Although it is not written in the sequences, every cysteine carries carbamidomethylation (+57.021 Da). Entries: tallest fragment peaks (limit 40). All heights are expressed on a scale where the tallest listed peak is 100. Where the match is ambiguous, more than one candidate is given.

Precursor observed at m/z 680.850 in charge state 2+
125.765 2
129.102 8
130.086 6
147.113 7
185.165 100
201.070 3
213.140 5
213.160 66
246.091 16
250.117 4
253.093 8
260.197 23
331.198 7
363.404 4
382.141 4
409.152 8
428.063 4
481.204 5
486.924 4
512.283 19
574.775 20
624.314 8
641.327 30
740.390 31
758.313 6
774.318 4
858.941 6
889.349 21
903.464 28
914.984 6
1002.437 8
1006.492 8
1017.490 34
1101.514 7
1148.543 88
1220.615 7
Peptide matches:
1. IVMNYVEHDLK [confident, 99%]
Mods: none | Chemical formula: C61H97N15O18S | Precursor neutral mass: 1359.685 Da | Residues whose order the peaks leave open: H8-D9
Peak annotations: y1-H2O = 129.102 | y1-NH3 = 130.086 | y1 = 147.113 | a2 = 185.165 | b2 = 213.160 | internal MN = 246.091 | internal HD = 253.093 | y2 = 260.197 | internal MNY = 409.152 | internal VEHD = 481.204 | y4 = 512.283 | y9^2 = 574.775 | y10^2 = 624.314 | y5 = 641.327 | y6 = 740.390 | y7 = 903.464 | y8 = 1017.490 | b9 = 1101.514 | y9 = 1148.543

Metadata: Sample: Homo sapiens. The experiment used HCD for fragmentation.